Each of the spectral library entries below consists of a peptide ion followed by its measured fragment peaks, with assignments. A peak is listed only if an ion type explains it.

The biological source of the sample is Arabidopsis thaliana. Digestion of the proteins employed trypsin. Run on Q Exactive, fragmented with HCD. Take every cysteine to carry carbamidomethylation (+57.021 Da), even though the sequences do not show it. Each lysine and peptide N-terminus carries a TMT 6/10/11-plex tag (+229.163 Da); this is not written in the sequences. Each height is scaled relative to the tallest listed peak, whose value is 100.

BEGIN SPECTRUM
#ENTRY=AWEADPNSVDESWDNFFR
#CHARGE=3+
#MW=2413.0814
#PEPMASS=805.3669
peak_mz  intensity (%)  Annotation
120.080  4  immonium F
158.091  2  y1-NH3
159.091  8  immonium W
159.111  2  SV-CO internal
175.119  9  y1
184.107  3  PN-CO internal
187.106  2  SV internal
212.103  15  PN internal
217.081  2  ES internal
230.169  6  intact tag
245.075  4  DE internal
273.212  2  a1
281.124  14  PNS-H2O internal
299.132  6  PNS internal
301.206  7  b1
322.186  4  y2
416.175  2  NSVD internal
452.227  2  y3-NH3
469.253  2  y3
487.285  8  b2
583.299  17  y4
588.339  3  a3
616.329  16  b3
681.293  2  y5-NH3
687.364  17  b4
698.326  10  y5
784.378  6  b5-H2O
802.392  100  b5
867.379  2  y6-NH3
884.406  12  y6
899.446  2  b6
971.435  19  y7
985.499  2  a7
1013.484  5  b7
1082.502  11  b8-H2O
1083.484  9  b8-NH3
1100.484  15  y8
1197.503  3  y9-H2O
1198.484  4  y9-NH3
1215.505  33  y9
1314.572  7  y10
1401.604  4  y11
END SPECTRUM
ID confidence: 99%